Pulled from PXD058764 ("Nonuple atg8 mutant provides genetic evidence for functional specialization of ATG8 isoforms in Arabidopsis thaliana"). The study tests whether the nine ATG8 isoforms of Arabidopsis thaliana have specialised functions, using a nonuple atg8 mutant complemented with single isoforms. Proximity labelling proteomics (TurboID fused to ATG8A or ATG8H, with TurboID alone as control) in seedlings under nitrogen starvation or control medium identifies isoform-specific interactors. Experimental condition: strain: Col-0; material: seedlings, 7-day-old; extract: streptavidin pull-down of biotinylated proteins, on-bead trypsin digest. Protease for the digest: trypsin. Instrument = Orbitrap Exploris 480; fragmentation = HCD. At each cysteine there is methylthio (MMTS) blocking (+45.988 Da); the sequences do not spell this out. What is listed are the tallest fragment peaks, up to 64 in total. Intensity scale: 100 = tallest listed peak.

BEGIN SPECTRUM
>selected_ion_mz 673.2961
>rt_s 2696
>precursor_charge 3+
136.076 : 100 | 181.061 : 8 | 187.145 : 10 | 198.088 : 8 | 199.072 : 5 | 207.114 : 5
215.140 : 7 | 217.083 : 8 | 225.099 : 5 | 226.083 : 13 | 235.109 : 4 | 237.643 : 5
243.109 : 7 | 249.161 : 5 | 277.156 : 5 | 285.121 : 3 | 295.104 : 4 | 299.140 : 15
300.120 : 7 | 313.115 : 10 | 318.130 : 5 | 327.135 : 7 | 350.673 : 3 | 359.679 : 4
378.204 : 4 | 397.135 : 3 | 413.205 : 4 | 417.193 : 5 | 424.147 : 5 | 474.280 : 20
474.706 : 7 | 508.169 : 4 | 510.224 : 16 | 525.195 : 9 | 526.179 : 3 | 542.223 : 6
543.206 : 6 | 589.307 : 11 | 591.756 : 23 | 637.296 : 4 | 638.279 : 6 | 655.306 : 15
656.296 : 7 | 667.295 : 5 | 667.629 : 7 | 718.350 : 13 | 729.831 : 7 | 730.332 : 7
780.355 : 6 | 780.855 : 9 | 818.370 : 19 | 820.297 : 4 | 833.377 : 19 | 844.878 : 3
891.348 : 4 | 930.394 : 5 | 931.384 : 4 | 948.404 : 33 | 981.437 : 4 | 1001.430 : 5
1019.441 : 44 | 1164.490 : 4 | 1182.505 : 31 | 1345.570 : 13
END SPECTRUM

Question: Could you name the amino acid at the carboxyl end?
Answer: K (lysine).

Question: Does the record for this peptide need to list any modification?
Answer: Modifications to report: none.

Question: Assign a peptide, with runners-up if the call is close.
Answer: QNSETLYYADDEDGNRK (firm)

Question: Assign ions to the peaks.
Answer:
- Imm-Y, 136.076
- int. TL-CO, 187.145
- int. SE-H2O, 199.072
- int. YA-CO, 207.114
- int. TL, 215.140
- int. SE, 217.083
- b2-H2O, 225.099
- b2-NH3, 226.083
- int. YA, 235.109
- y4 2+, 237.643
- b2, 243.109
- int. LY-CO, 249.161
- int. LY, 277.156
- int. YY-CO, 299.140
- int. SET-H2O, 300.120
- b3-NH3, 313.115
- int. SET, 318.130
- int. YY, 327.135
- y6-H2O 2+, 350.673
- y6 2+, 359.679
- int. TLY, 378.204
- y7 2+, 417.193
- y4, 474.280
- y8 2+, 474.706
- y9 2+, 510.224
- b5-H2O, 542.223
- b5-NH3, 543.206
- y5, 589.307
- y10 2+, 591.756
- b6-H2O, 655.306
- b6-NH3, 656.296
- parent-H2O 3+, 667.295
- parent-NH3 3+, 667.629
- y6, 718.350
- y12 2+, 729.831
- y12 2+ iso1, 730.332
- y13 2+, 780.355
- y13 2+ iso1, 780.855
- b7-H2O, 818.370
- y7, 833.377
- y14 2+, 844.878
- y8-H2O, 930.394
- y8-NH3, 931.384
- y8, 948.404
- b8-H2O, 981.437
- y9-H2O, 1001.430
- y9, 1019.441
- y10-H2O, 1164.490
- y10, 1182.505
- y11, 1345.570

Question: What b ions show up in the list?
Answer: b2.

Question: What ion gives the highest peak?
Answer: The peak at m/z 136.076 is the ion Imm-Y, which here means the immonium ion of tyrosine.

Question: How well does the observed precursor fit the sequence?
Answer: Theory gives m/z 673.2960; the error is then +0.2 ppm.